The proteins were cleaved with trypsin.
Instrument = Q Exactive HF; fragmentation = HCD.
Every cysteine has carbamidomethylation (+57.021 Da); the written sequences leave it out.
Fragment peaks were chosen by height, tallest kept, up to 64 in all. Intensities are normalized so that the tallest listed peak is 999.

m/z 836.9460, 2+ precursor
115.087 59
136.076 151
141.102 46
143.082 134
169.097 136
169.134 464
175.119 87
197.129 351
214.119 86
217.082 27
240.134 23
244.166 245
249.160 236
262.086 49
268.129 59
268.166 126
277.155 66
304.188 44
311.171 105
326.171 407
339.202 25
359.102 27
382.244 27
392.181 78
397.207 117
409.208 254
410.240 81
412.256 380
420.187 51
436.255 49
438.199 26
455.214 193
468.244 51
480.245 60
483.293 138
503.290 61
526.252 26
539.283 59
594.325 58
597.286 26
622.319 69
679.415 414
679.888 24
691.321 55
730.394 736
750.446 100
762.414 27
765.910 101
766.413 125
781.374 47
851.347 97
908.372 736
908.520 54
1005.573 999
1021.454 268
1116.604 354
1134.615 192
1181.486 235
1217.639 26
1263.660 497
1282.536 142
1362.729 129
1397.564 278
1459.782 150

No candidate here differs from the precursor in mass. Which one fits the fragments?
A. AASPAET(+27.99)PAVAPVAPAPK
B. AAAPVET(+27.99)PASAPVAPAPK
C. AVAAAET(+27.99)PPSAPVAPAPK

Candidate B: AAAPVET(+27.99)PASAPVAPAPK.

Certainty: 90%
Fragment matches: 1005.573: y11, 730.394: y15^2, 1263.660: y13, 169.134: int PV-CO, 679.415: y7, 326.171: int PVE, 412.256: y4, 1116.604: y12-H2O, 197.129: int PV, 244.166: y2, 455.214: int PVET(+27.99), 1134.615: y12, 1459.782: y15, 483.293: y5, 169.097: int AP, 143.082: b2, 1362.729: y14, 268.166: int APV, 766.413: y16^2 isotope, 397.207: int APVE, 311.171: b4, 765.910: y16^2, 750.446: y8, 214.119: b3, 410.240: b5, 503.290: y11^2, 539.283: b6, 115.087: a2, 908.520: y10, 436.255: int PVAPA, 141.102: int AP-CO, 382.244: a5, 339.202: int AAPV, 240.134: int AAP